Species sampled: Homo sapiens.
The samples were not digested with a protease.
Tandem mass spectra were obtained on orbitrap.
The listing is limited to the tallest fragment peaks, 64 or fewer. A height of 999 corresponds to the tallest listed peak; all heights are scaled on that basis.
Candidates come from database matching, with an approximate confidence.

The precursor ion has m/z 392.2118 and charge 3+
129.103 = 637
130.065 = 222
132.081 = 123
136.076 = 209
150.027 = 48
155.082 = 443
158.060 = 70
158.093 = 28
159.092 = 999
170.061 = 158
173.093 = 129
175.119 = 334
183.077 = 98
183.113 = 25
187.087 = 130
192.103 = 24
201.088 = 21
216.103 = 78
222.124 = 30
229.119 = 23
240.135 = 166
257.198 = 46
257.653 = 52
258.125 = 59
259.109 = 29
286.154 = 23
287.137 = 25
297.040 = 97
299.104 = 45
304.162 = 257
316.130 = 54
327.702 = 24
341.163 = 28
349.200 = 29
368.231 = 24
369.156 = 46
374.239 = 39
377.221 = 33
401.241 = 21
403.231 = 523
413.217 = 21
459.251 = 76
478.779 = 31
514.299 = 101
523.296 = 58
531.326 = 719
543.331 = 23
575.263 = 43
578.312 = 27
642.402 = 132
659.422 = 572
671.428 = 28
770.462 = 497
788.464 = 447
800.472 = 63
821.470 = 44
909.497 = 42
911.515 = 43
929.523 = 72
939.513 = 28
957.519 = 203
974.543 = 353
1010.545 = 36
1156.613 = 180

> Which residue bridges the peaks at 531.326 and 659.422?
The gap equals 128.096 and corresponds to lysine (K), which has a residue mass of 128.095.

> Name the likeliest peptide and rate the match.
EAWEKKVER
Match confidence: almost certain

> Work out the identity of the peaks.
159.092 -> imm. W; 531.326 -> y_4; 659.422 -> y_5; 403.231 -> y_3; 788.464 -> y_6; 974.543 -> y_7; 175.119 -> y_1; 304.162 -> y_2; 957.519 -> y_7-NH3; 173.093 -> a_2; 514.299 -> y_4-NH3; 183.077 -> b_2-H2O; 258.125 -> internal AW; 523.296 -> y_8 2+; 316.130 -> internal WE; 257.653 -> y_4-NH3 2+; 257.198 -> internal KK; 369.156 -> b_3-H2O; 349.200 -> y_8 3+; 158.093 -> y_1-NH3; 287.137 -> y_2-NH3; 229.119 -> internal VE; 286.154 -> y_2-H2O; 201.088 -> b_2